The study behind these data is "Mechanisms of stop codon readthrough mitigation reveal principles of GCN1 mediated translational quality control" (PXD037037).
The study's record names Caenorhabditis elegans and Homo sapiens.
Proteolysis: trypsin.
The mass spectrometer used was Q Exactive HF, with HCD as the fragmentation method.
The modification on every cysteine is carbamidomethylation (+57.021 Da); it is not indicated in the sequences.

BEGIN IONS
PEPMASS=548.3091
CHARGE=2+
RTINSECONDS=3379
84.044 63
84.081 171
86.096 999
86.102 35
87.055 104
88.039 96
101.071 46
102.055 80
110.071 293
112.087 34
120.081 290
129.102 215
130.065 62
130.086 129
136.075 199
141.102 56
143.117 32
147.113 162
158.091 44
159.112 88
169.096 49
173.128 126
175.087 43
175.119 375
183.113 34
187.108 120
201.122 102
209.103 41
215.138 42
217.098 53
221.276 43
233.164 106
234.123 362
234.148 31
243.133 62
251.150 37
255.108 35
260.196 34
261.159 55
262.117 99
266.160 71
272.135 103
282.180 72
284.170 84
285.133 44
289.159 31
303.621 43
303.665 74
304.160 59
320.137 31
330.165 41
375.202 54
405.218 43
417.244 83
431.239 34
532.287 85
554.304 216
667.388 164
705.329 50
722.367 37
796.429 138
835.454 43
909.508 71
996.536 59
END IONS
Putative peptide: VSLELHIER 99%
Chemical formula: C48H82N14O15; Theoretical neutral mass: 1094.6084 Da; Mass error: -4.3 ppm; Share of listed intensity explained: 51%; Backbone bonds with an ion: 8 of 8; Source protein: Nuclear pore complex protein Nup85 (NUP85, Q9BW27); Location: 433-441; Precursor neutral mass: 1094.604 Da
Labelled peaks: Imm-L/I (86.096); y(1) (175.119); Imm-H (110.071); y(4) (554.304); y(5) (667.388); y(6) (796.429); SL-CO internal (173.128); b(2) (187.108); SL internal (201.122); a(2) (159.112); y(3) (417.244); Imm-E (102.055); b(3)-H2O (282.180); y(7) (909.508); Imm-E-H2O (84.044); LE internal (243.133); y(8) (996.536); y(2) (304.160); b(2)-H2O (169.096); y(1)-NH3 (158.091); LE-CO internal (215.138); SLE internal (330.165); LH internal (251.150); SL-H2O internal (183.113); Imm-R-NH3 (112.087)